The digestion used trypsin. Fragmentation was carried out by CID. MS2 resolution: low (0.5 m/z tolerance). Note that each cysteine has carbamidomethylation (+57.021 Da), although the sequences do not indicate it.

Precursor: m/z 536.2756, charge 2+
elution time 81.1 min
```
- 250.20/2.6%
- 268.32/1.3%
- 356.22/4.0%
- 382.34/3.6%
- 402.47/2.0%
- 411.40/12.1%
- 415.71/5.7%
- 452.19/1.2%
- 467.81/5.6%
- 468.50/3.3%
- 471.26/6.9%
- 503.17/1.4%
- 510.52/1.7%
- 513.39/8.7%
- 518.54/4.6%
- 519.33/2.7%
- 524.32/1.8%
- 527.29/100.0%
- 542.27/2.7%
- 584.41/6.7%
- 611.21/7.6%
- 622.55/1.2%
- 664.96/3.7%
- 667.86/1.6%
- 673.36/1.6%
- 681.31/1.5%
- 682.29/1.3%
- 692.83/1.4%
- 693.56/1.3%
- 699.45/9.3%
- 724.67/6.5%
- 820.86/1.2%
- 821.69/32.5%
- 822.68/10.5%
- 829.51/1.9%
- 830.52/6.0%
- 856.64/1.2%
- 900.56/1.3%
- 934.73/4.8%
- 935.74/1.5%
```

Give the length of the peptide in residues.
Its length is 9 residues.

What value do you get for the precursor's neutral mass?
1070.537 Da. Working: subtract the proton mass 1.00728 from the m/z, then multiply by 2.

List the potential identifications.
QLMDAMNLK[+8.0142] (high)

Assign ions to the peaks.
  250.20 y2-H2O+
  268.32 y2+
  356.22 b3-NH3+
  382.34 y3+
  415.71 y7++
  471.26 b4-NH3+
  513.39 y4+
  527.29 precursor-H2O++
  542.27 b5-NH3+
  584.41 y5+
  699.45 y6+
  830.52 y7+